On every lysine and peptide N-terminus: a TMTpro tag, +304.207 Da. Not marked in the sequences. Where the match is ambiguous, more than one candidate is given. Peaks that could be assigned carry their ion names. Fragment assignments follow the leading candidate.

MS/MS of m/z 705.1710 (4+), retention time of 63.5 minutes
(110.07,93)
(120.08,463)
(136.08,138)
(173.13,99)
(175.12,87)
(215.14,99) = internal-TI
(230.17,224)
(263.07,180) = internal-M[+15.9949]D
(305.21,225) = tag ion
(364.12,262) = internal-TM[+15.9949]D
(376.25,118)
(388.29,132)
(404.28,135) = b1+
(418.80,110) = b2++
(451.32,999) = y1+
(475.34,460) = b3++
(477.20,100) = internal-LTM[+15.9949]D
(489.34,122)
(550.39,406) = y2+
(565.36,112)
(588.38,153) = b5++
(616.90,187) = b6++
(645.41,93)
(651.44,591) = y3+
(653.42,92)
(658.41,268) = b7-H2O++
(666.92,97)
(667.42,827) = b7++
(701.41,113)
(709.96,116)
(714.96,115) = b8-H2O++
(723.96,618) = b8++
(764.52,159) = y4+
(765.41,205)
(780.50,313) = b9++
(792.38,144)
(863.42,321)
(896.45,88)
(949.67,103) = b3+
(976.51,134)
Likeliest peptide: VKIPEGTILTM[+15.9949]DMLTVK - possible, 50%; VKIPEGTILTMDM[+15.9949]LTVK - possible, 45%
Protein match: N-acetylneuraminate-9-phosphate synthase (NANS, Q9NR45)
Residues: 299-315
Taxon: Homo sapiens

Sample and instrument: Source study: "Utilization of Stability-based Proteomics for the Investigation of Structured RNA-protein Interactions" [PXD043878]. The analysed material came from Homo sapiens. Sample conditions: strain: LNCaP; material: nuclear lysate. The peptides result from digestion with trypsin. Run on Orbitrap Exploris 480, fragmented with HCD.